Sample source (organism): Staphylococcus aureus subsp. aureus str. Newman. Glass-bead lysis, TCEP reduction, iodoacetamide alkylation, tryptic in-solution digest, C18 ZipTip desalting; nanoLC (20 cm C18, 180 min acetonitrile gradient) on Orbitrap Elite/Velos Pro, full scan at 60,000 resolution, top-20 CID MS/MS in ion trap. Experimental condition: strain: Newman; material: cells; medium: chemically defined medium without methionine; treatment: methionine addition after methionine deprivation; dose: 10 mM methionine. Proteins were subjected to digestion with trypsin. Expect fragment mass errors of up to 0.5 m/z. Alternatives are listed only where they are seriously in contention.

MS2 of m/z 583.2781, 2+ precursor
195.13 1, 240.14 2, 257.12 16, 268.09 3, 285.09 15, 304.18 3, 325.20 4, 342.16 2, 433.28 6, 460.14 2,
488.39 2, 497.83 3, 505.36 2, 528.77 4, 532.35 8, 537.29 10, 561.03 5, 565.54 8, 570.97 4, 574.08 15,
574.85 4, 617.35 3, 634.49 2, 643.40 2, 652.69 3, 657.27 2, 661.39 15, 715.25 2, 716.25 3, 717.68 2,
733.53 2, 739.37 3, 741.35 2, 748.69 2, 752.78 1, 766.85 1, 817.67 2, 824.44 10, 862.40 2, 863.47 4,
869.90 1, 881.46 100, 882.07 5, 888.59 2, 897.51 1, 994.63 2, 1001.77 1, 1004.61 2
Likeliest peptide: (cam)-NLGYEVEER
Match confidence: 70%
Competing matches: none close
Measured neutral mass: 1164.542 Da
Annotation:
195.13 1 = unassigned, 240.14 2 = unassigned, 257.12 16 = a2, 268.09 3 = b2-NH3, 285.09 15 = b2, 304.18 3 = y2, 325.20 4 = b3-NH3, 342.16 2 = b3, 433.28 6 = y3, 460.14 2 = unassigned,
488.39 2 = unassigned, 497.83 3 = y8^2, 505.36 2 = b4, 528.77 4 = unassigned, 532.35 8 = y4, 537.29 10 = unassigned, 561.03 5 = unassigned, 565.54 8 = unassigned, 570.97 4 = unassigned, 574.08 15 = prec-H2O^2,
574.85 4 = unassigned, 617.35 3 = b5-NH3, 634.49 2 = b5, 643.40 2 = unassigned, 652.69 3 = unassigned, 657.27 2 = unassigned, 661.39 15 = y5, 715.25 2 = unassigned, 716.25 3 = unassigned, 717.68 2 = unassigned,
733.53 2 = unassigned, 739.37 3 = unassigned, 741.35 2 = unassigned, 748.69 2 = unassigned, 752.78 1 = unassigned, 766.85 1 = unassigned, 817.67 2 = unassigned, 824.44 10 = y6, 862.40 2 = b7, 863.47 4 = y7-H2O,
869.90 1 = unassigned, 881.46 100 = y7, 882.07 5 = unassigned, 888.59 2 = unassigned, 897.51 1 = unassigned, 994.63 2 = unassigned, 1001.77 1 = unassigned, 1004.61 2 = unassigned